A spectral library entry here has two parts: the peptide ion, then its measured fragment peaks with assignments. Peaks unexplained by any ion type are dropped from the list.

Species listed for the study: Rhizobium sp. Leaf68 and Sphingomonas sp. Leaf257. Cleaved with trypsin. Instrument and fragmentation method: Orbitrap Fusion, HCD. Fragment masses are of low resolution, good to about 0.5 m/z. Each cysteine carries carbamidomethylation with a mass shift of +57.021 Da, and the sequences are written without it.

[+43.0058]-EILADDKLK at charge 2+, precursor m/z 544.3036
129.08 12 y1-H2O
145.00 16 a1
147.06 11 y1
173.04 90 b1
258.10 8 a2
260.18 6 y2
286.14 61 b2
388.31 13 y3
389.36 2 y3 isotope
399.24 16 b3
401.78 20 y7^2+
458.27 16 y8^2+
470.37 2 b4
485.37 2 y4-H2O
503.38 16 y4
600.39 2 y5-H2O
618.35 27 y5
619.35 5 y5 isotope
671.45 6 y6-H2O
689.43 100 y6
690.36 15 y6 isotope
784.46 4 y7-H2O
802.54 76 y7
803.54 11 y7 isotope
915.55 18 y8
916.71 4 y8 isotope
Match confidence: 90%